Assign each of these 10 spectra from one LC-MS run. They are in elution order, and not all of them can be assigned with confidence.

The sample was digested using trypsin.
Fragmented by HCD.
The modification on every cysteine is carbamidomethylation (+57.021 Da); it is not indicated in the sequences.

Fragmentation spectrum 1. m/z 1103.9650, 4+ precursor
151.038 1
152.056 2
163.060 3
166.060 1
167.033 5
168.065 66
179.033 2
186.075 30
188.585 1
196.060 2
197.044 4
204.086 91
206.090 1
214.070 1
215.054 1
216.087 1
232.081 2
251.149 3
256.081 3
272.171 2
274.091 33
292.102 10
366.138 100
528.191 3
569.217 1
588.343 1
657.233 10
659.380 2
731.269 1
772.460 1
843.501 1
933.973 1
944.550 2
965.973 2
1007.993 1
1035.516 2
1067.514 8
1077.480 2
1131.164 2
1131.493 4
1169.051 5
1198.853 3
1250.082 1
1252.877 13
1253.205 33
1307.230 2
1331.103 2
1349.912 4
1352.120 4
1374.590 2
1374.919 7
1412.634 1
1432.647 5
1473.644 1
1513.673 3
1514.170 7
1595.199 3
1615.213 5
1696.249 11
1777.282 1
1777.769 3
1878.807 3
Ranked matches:
- IHM(ox)DCSN(HexNAc6Hex6NeuAc1)LTALATSKPR - fairly confident
Elemental formula: C174H290N32O95S2
Backbone bonds with an ion: 7 of 16
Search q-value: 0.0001
Observed mass: 4411.831 Da
What each peak is: 366.138 -> oxonium HexHexNAc | 204.086 -> oxonium HexNAc | 168.065 -> oxonium HexNAc-2H2O | 274.091 -> oxonium NeuAc-H2O | 186.075 -> oxonium HexNAc-H2O | 292.102 -> oxonium NeuAc | 657.233 -> oxonium HexHexNAcNeuAc | 1067.514 -> Y1^2 | 1169.051 -> Y2^2 | 1513.673 -> b14-H2O | 251.149 -> b2 | 528.191 -> oxonium Hex2HexNAc | 659.380 -> y6 | 272.171 -> y2 | 965.973 -> Y0^2 | 1331.103 -> Y4^2 | 944.550 -> y9 | 588.343 -> y5 | 772.460 -> y7 | 843.501 -> y8 | 1250.082 -> Y3^2

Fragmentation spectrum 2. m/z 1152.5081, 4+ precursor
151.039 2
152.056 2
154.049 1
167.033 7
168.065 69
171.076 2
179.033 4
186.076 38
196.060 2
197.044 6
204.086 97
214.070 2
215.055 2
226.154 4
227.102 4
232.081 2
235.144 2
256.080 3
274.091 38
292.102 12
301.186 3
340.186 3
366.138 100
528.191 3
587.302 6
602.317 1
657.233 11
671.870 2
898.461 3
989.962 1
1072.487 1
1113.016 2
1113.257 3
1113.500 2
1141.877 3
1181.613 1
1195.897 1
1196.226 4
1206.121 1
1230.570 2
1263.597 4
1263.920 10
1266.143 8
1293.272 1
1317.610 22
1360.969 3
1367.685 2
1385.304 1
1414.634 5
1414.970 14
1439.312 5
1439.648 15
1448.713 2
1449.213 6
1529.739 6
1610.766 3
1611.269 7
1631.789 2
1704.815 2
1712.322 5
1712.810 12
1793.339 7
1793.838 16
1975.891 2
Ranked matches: unidentified
Observed mass: 4606.003 Da

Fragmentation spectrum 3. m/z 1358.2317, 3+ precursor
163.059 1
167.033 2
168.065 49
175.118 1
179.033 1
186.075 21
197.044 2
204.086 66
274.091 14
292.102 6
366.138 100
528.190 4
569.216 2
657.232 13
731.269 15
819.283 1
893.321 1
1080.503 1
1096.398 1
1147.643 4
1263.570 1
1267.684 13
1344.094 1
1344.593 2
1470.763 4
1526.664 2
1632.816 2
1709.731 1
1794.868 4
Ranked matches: unidentified
Observed mass: 4071.673 Da

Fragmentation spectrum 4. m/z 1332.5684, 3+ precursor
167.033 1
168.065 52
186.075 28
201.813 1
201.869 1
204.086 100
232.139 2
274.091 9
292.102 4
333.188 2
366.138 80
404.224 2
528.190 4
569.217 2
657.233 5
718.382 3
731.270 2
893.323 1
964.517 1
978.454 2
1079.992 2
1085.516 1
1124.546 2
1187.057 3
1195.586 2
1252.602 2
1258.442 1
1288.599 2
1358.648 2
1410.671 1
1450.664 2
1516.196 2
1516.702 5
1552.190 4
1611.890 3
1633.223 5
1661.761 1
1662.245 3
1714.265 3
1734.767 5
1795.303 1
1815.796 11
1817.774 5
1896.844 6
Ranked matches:
- ITPNNNGTYACFVSNLATGR with an N-glycan of about 1826 Da, composition not settled - fairly confident
Observed mass: 3994.683 Da
What each peak is: 204.086 -> oxonium HexNAc | 366.138 -> oxonium HexHexNAc | 168.065 -> oxonium HexNAc-2H2O | 186.075 -> oxonium HexNAc-H2O | 528.190 -> oxonium Hex2HexNAc | 1187.057 -> Y1^2 | 718.382 -> y7 | 1195.586 -> y11 | 1124.546 -> y10 | 404.224 -> y4 | 1288.599 -> Y2^2 | 978.454 -> y18^2 | 333.188 -> y3 | 232.139 -> y2 | 1358.648 -> y12 | 964.517 -> y9 | 1085.516 -> Y0^2

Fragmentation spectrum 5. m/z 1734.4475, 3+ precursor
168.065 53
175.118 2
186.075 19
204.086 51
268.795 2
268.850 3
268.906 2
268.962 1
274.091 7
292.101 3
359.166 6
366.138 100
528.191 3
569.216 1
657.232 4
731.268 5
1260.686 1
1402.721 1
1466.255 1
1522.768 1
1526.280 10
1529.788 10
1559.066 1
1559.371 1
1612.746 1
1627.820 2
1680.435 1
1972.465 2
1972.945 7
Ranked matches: no peptide assigned
Observed mass: 5200.321 Da

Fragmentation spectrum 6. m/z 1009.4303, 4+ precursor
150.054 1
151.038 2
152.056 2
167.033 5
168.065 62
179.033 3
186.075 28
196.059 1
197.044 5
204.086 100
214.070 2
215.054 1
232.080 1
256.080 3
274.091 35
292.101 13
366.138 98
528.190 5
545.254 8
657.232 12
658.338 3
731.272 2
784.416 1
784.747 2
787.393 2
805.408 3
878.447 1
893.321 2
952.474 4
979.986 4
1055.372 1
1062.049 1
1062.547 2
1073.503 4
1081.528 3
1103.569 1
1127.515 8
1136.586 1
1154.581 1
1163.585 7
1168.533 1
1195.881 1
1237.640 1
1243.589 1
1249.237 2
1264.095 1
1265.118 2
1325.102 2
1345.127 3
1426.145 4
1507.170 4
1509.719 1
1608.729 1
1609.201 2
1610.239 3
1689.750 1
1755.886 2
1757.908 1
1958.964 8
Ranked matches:
- YLGN(HexNAc5Hex6NeuAc1)ATAIFFLPDEGK - fairly confident
Elemental formula: C170H264N24O87
Backbone bonds with an ion: 6 of 15
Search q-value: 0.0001
Observed mass: 4033.692 Da
What each peak is: 204.086 -> oxonium HexNAc | 366.138 -> oxonium HexHexNAc | 168.065 -> oxonium HexNAc-2H2O | 274.091 -> oxonium NeuAc-H2O | 186.075 -> oxonium HexNAc-H2O | 292.101 -> oxonium NeuAc | 657.232 -> oxonium HexHexNAcNeuAc | 1958.964 -> Y1 | 545.254 -> y5 | 528.190 -> oxonium Hex2HexNAc | 979.986 -> Y1^2 | 952.474 -> y8 | 1081.528 -> b10-NH3 | 805.408 -> y7 | 658.338 -> y6 | 1755.886 -> Y0 | 787.393 -> b8-NH3 | 878.447 -> Y0^2 | 1243.589 -> Y4^2 | 1237.640 -> y11 | 1136.586 -> y10

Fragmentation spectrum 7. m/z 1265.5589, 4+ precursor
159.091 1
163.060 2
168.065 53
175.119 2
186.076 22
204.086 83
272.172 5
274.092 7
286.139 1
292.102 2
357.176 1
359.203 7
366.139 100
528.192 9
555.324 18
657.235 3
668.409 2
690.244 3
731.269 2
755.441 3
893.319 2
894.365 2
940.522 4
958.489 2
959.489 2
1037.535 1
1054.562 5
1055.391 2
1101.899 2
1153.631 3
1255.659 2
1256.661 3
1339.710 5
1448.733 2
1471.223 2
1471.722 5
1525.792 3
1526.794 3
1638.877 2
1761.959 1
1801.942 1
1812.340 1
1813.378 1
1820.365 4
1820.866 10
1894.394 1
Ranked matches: unknown
Observed mass: 5058.206 Da

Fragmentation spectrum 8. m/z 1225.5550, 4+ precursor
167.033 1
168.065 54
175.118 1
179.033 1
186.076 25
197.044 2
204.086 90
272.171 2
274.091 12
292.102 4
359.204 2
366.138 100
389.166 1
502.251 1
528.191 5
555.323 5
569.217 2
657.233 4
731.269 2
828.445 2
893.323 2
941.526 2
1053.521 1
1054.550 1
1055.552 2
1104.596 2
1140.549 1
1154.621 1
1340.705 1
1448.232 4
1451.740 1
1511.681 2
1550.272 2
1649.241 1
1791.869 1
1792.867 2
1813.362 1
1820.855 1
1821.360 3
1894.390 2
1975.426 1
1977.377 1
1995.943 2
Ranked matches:
- SDSVILNVLYGPDAPTISPLNTSYR carrying about 2206 Da of N-glycan of unsettled composition, taking the precursor as the M+1 isotope peak - fairly confident
Observed mass: 4898.191 Da
What each peak is: 366.138 -> oxonium HexHexNAc | 204.086 -> oxonium HexNAc | 168.065 -> oxonium HexNAc-2H2O | 186.076 -> oxonium HexNAc-H2O | 274.091 -> oxonium NeuAc-H2O | 528.191 -> oxonium Hex2HexNAc | 292.102 -> oxonium NeuAc | 657.233 -> oxonium HexHexNAcNeuAc | 1448.232 -> Y1^2 | 941.526 -> b9 | 828.445 -> b8 | 1792.867 -> Y5^2 | 1104.596 -> b10 | 389.166 -> b4 | 175.118 -> y1 | 502.251 -> b5

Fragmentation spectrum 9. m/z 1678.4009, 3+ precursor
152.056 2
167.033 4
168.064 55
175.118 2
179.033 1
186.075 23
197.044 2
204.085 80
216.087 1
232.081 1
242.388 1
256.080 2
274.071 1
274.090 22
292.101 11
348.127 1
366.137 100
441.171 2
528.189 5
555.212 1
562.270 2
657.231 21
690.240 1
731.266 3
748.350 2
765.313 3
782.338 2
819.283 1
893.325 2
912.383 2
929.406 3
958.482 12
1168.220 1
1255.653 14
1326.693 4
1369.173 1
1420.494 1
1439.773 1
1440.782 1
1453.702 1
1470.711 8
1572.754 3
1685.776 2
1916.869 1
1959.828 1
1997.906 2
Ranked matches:
- NPNNDQVFPNGTLAPSIPIWGGSWR, glycosylated (about 2296 Da of glycan, composition uncertain) - fairly confident
Observed mass: 5032.181 Da
What each peak is: 366.137 -> oxonium HexHexNAc | 204.085 -> oxonium HexNAc | 168.064 -> oxonium HexNAc-2H2O | 186.075 -> oxonium HexNAc-H2O | 1255.653 -> y11 | 958.482 -> y8 | 1470.711 -> Y1^2 | 528.189 -> oxonium Hex2HexNAc | 1326.693 -> y12 | 929.406 -> b8 | 765.313 -> b7-NH3 | 782.338 -> b7 | 562.270 -> y5 | 748.350 -> y6 | 912.383 -> b8-NH3 | 441.171 -> PNND internal | 175.118 -> y1 | 1440.782 -> y13 13C | 1439.773 -> y13 | 1369.173 -> Y0^2 | 555.212 -> b5

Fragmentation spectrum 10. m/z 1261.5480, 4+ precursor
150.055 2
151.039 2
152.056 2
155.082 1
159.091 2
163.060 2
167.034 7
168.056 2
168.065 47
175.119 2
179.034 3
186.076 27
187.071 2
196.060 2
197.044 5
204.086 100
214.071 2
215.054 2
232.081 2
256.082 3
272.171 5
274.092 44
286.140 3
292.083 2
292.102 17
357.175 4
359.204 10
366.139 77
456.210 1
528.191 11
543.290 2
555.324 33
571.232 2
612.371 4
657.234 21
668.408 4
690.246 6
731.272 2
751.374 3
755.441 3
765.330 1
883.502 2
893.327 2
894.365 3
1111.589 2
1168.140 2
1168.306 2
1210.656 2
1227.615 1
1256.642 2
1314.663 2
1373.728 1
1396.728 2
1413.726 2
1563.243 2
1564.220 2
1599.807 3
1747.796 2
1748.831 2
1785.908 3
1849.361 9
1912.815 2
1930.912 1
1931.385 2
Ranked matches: no confident match
Observed mass: 5042.163 Da